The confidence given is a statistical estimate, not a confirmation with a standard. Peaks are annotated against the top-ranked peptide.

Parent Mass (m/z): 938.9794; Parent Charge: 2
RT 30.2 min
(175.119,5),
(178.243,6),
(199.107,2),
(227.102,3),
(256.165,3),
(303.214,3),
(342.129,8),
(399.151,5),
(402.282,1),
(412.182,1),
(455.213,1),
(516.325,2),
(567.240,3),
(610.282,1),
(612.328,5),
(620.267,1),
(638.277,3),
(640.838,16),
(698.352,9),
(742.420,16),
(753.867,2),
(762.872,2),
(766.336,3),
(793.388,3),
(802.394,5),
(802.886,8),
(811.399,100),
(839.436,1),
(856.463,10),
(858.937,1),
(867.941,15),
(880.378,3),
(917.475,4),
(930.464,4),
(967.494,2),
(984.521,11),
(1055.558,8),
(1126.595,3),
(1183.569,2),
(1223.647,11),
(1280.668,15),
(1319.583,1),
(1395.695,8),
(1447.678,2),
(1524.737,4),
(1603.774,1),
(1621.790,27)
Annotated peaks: 175.119 is y1 +R | 303.214 is y2 +K | 402.282 is y3 +V | 516.325 is y4 +N | 742.420 is y6 +PE | 856.463 is y7 +N | 984.521 is y8 +Q | 1055.558 is y9 +A | 1126.595 is y10 +A | 1223.647 is y11 +P | 612.328 is y11(2+) | 1280.668 is y12 +G | 640.838 is y12(2+) | 1395.695 is y13 +D | 698.352 is y13(2+) | 1524.737 is y14 +E | 762.872 is y14(2+) | 1621.790 is y15 +P | 811.399 is y15(2+) | 867.941 is y16(2+) +I | 256.165 is b2 +(carb)-VI | 839.436 is y7-NH3 | 967.494 is y8-NH3 | 753.867 is y14-H2O(2+) | 1603.774 is y15-H2O | 802.394 is y15-H2O(2+) | 802.886 is y15-NH3(2+) | 858.937 is y16-H2O(2+) | 930.464 is parent-NH3(2+) | 199.107 is internal-PE-CO | 227.102 is internal-PE | 342.129 is internal-PED | 399.151 is internal-PEDG | 455.213 is internal-IPED | 567.240 is internal-PEDGPA
Interpretation: (carb)-VIPEDGPAAQNPENVKR - probable, 85%
Modifications: carbamylation on the N-terminus
Error: +0.2 ppm
Cleavages seen: 15 of 16
Protein's organism: Homo sapiens
Measured neutral mass: 1875.944 Da
Order not shown by the fragments: P12-E13

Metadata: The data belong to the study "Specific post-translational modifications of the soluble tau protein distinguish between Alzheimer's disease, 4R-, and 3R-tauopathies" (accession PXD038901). Sampled organism(s): Homo sapiens. Conditions of this sample: material: post mortem brain cortex. Proteolysis: trypsin. Acquisition: HCD on Orbitrap Fusion Lumos.